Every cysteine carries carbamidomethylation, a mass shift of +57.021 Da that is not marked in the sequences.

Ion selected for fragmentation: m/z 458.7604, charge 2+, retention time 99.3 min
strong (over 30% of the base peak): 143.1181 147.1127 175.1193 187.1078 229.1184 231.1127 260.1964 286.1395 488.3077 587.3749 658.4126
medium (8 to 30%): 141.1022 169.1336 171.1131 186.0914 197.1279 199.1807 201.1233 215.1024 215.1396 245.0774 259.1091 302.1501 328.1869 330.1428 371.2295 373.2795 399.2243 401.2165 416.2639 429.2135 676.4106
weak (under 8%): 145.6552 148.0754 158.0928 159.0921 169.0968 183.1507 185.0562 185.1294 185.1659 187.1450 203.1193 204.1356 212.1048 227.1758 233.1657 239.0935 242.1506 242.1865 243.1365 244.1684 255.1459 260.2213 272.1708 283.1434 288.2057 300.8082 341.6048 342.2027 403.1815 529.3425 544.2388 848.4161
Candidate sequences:
1. (-18.01)-EFAVDIIK - fair, 75%
Measured neutral mass: 915.506 Da
Annotated peaks: 143.12 -> AV-CO internal, 147.11 -> y1, 171.11 -> AV internal, 187.11 -> VD-CO internal, 199.18 -> II-CO internal, 201.12 -> DI-CO internal, 215.10 -> VD internal, 227.18 -> II internal, 229.12 -> DI internal, 231.11 -> a2, 242.19 -> y2-H2O, 259.11 -> b2, 260.20 -> y2, 286.14 -> AVD internal, 302.15 -> a3, 328.19 -> VDI internal, 330.14 -> b3, 342.20 -> DII internal, 373.28 -> y3, 399.22 -> AVDI internal, 401.22 -> a4, 429.21 -> b4, 488.31 -> y4, 544.24 -> b5, 587.37 -> y5, 658.41 -> y6

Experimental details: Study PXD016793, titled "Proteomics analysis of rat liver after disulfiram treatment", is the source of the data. The analysed material came from Rattus norvegicus. The sample: strain: Sprague-Dawley; material: liver; treatment: none (standard diet alone); dose: 0 mg/kg body weight; medium: standard diet; time: 12 weeks. Protein cleavage by trypsin. Fragmentation by HCD; spectra measured on Q Exactive.